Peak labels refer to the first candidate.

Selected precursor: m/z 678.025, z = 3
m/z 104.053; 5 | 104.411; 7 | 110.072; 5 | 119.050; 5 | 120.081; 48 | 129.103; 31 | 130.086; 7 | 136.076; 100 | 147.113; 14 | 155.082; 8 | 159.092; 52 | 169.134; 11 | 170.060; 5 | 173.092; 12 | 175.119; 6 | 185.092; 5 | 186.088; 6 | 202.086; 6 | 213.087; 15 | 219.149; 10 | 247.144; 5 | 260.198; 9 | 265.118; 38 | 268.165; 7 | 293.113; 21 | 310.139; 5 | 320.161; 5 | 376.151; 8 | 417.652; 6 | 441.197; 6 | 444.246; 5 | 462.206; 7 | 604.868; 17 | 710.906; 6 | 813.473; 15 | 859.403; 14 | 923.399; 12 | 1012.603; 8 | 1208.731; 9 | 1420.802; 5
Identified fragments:
147.113,y_1
260.198,y_2
813.473,y_7
1012.603,y_9
1208.731,y_11
604.868,y_11^2
1420.802,y_13
710.906,y_13^2
293.113,b_2
129.103,y_1-18
130.086,y_1-17
376.151,b_3-18
265.118,a_2
155.082,int TA-18
173.092,int TA
185.092,int PD-28
213.087,int PD
268.165,int PVA
310.139,int PDP
320.161,int TAF
441.197,int PDEV
120.081,imm(F)
136.076,imm(Y)
Interpretation: YETAFPDPVAKPDEVILK, probable
Calculated monoisotopic mass: 2031.0565 Da
Backbone bonds with an ion: 7 of 17
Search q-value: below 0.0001
Protein: Chlorophyll synthesis pathway protein BchC (L490_0932, A0ABR4RH52)
Protein's organism: Bordetella bronchiseptica
Residues the ladder does not order: Y1-E2, T3-F5, P6-D7, P8-V9, A10-K11, P12-I16

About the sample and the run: Organism(s): Bordetella bronchiseptica. Recorded for this sample: material: cells; medium: Stainer-Scholte medium. Protease used: trypsin. Acquired on Q Exactive.